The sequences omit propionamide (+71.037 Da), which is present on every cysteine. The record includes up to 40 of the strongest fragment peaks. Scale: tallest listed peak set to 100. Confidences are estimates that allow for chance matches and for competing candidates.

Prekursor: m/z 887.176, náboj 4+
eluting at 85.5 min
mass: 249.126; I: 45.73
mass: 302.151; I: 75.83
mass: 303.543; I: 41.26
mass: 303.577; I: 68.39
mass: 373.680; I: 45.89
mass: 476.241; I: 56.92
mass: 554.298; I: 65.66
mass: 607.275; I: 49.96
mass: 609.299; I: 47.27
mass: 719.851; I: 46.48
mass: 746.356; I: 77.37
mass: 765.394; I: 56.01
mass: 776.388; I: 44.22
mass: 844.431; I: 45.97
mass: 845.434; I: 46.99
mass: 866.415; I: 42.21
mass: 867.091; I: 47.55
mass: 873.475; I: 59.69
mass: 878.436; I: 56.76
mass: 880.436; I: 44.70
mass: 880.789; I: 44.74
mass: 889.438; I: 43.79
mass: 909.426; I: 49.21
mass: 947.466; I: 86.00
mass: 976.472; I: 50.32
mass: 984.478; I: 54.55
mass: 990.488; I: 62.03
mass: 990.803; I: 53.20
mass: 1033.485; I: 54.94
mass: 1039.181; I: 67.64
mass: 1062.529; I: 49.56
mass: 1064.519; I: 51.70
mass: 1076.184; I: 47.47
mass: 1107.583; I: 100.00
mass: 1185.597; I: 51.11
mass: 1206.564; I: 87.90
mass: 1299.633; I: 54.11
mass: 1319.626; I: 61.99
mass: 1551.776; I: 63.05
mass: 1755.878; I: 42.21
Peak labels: y5 = 609.299, y6 = 746.356, y6^2 = 373.680, y7 = 845.434, y8 = 976.472, y10 = 1206.564, y11 = 1319.626, y13^2 = 765.394, y15 = 1755.878, y15^2 = 878.436, y17^2 = 984.478, y18^2 = 1062.529, y22^3 = 866.415, y23^3 = 909.426, y26^3 = 1039.181, b3 = 302.151
Peptide: MAVQFELEDLNMRPDPEPLLTEMVHEAAYR via the M+1 peak
Estimated confidence: 0.40
Alternative assignments: MAVQFELEDLN[Deamidated]MRPDPEPLLTEMVHEAAYR (0.30); MAVQ[Deamidated]FELEDLNMRPDPEPLLTEMVHEAAYR (0.10)
Organism: Bos taurus

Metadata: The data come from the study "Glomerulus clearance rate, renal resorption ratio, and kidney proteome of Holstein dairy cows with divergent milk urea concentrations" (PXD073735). The sample derives from Bos taurus. Sample details: strain: German Holstein; material: kidney cortex and medulla; medium: total mixed ration, 15% crude protein. The enzyme used for digestion was trypsin. Spectrometer: Q Exactive HF.